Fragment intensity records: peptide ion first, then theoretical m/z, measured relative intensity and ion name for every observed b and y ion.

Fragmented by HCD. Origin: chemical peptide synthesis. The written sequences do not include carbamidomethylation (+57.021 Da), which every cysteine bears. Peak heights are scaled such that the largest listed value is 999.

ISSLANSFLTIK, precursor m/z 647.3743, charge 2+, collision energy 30
m/z 147.113 intensidad 110 y1, m/z 201.123 intensidad 410 b2, m/z 260.197 intensidad 80 y2,
m/z 288.155 intensidad 180 b3, m/z 361.245 intensidad 200 y3, m/z 401.239 intensidad 30 b4,
m/z 472.277 intensidad 30 b5, m/z 474.329 intensidad 110 y4, m/z 503.800 intensidad 20 y9++,
m/z 547.316 intensidad 10 y10++, m/z 621.397 intensidad 110 y5, m/z 708.429 intensidad 200 y6,
m/z 822.472 intensidad 609 y7, m/z 893.509 intensidad 999 y8, m/z 1006.593 intensidad 230 y9,
m/z 1093.625 intensidad 539 y10, m/z 1180.657 intensidad 500 y11

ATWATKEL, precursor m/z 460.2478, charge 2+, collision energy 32
m/z 132.102 intensidad 210 y1, m/z 173.092 intensidad 450 b2, m/z 359.171 intensidad 200 b3,
m/z 374.205 intensidad 170 y6++, m/z 389.239 intensidad 430 y3, m/z 490.287 intensidad 549 y4,
m/z 561.324 intensidad 999 y5, m/z 747.404 intensidad 490 y6

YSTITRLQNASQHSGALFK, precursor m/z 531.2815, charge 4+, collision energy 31
m/z 147.113 intensidad 404 y1, m/z 251.103 intensidad 340 b2, m/z 294.181 intensidad 330 y2,
m/z 380.211 intensidad 213 y7++, m/z 407.265 intensidad 42 y3, m/z 487.756 intensidad 85 y9++,
m/z 519.615 intensidad 42 y14+++, m/z 523.275 intensidad 74 y10++, m/z 535.324 intensidad 159 y5,
m/z 553.297 intensidad 414 y15+++, m/z 580.296 intensidad 74 y11++, m/z 590.992 intensidad 330 y16+++,
m/z 622.356 intensidad 436 y6, m/z 624.674 intensidad 999 y17+++, m/z 644.326 intensidad 21 y12++,
m/z 653.685 intensidad 924 y18+++, m/z 759.415 intensidad 372 y7, m/z 778.918 intensidad 42 y14++,
m/z 829.442 intensidad 191 y15++, m/z 858.427 intensidad 21 b16++, m/z 885.984 intensidad 117 y16++,
m/z 887.473 intensidad 106 y8, m/z 974.505 intensidad 138 y9, m/z 1045.542 intensidad 21 y10

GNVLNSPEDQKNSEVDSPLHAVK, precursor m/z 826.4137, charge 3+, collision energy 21
m/z 147.113 intensidad 71 y1, m/z 172.072 intensidad 250 b2, m/z 271.140 intensidad 606 b3,
m/z 317.218 intensidad 36 y3, m/z 384.224 intensidad 250 b4, m/z 483.274 intensidad 36 y9++,
m/z 498.267 intensidad 107 b5, m/z 585.299 intensidad 178 b6, m/z 664.414 intensidad 107 y6,
m/z 692.329 intensidad 36 b13++, m/z 751.446 intensidad 143 y7, m/z 756.850 intensidad 143 b14++,
m/z 776.410 intensidad 107 y14++, m/z 806.384 intensidad 107 b15++, m/z 811.394 intensidad 71 b8,
m/z 833.923 intensidad 71 y15++, m/z 863.898 intensidad 107 b16++, m/z 866.473 intensidad 250 y8,
m/z 907.414 intensidad 36 b17++, m/z 946.971 intensidad 678 y17++, m/z 965.541 intensidad 178 y9,
m/z 990.487 intensidad 606 y18++, m/z 1047.509 intensidad 999 y19++, m/z 1094.584 intensidad 71 y10,
m/z 1104.051 intensidad 500 y20++, m/z 1153.585 intensidad 36 y21++, m/z 1166.064 intensidad 71 b22++

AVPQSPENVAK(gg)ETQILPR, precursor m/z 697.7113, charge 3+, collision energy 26
m/z 171.113 intensidad 179 b2, m/z 175.119 intensidad 51 y1, m/z 268.166 intensidad 26 b3,
m/z 272.172 intensidad 538 y2, m/z 364.227 intensidad 51 y6++, m/z 385.256 intensidad 307 y3,
m/z 483.256 intensidad 26 b5, m/z 498.340 intensidad 231 y4, m/z 549.817 intensidad 128 y8++,
m/z 585.336 intensidad 154 y9++, m/z 626.398 intensidad 231 y5, m/z 727.446 intensidad 282 y6,
m/z 797.397 intensidad 77 b14++, m/z 804.939 intensidad 333 y13++, m/z 823.394 intensidad 154 b8,
m/z 848.455 intensidad 564 y14++, m/z 856.489 intensidad 282 y7, m/z 912.484 intensidad 77 y15++,
m/z 961.010 intensidad 999 y16++, m/z 1098.627 intensidad 103 y8, m/z 1169.664 intensidad 103 y9

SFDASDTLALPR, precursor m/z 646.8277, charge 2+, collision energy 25
m/z 175.119 intensidad 40 y1, m/z 235.108 intensidad 629 b2, m/z 272.172 intensidad 869 y2,
m/z 350.135 intensidad 909 b3, m/z 385.256 intensidad 480 y3, m/z 421.172 intensidad 250 b4,
m/z 456.293 intensidad 500 y4, m/z 508.204 intensidad 90 b5, m/z 529.777 intensidad 30 y10++,
m/z 569.377 intensidad 260 y5, m/z 603.312 intensidad 30 y11++, m/z 623.231 intensidad 60 b6,
m/z 670.425 intensidad 320 y6, m/z 724.278 intensidad 70 b7, m/z 785.452 intensidad 450 y7,
m/z 837.362 intensidad 60 b8, m/z 872.484 intensidad 849 y8, m/z 908.400 intensidad 90 b9,
m/z 943.521 intensidad 430 y9, m/z 1021.484 intensidad 50 b10, m/z 1058.548 intensidad 999 y10

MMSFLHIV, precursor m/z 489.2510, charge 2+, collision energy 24
m/z 118.086 intensidad 30 y1, m/z 231.170 intensidad 40 y2, m/z 263.088 intensidad 330 b2,
m/z 350.120 intensidad 40 b3, m/z 358.211 intensidad 170 y6++, m/z 368.229 intensidad 100 y3,
m/z 374.169 intensidad 30 b6++, m/z 423.731 intensidad 30 y7++, m/z 430.712 intensidad 50 b7++,
m/z 481.313 intensidad 70 y4, m/z 628.382 intensidad 80 y5, m/z 715.414 intensidad 999 y6,
m/z 747.332 intensidad 50 b6, m/z 846.454 intensidad 390 y7

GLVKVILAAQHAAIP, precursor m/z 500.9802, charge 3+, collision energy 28
m/z 116.071 intensidad 759 y1, m/z 171.113 intensidad 10 b2, m/z 229.155 intensidad 30 y2,
m/z 270.181 intensidad 20 b3, m/z 398.276 intensidad 10 b4, m/z 497.345 intensidad 50 b5,
m/z 565.856 intensidad 140 b11++, m/z 601.374 intensidad 360 b12++, m/z 610.429 intensidad 50 b6,
m/z 636.893 intensidad 999 b13++, m/z 693.435 intensidad 210 b14++, m/z 723.513 intensidad 40 b7,
m/z 794.550 intensidad 20 b8, m/z 865.587 intensidad 10 b9, m/z 993.646 intensidad 30 b10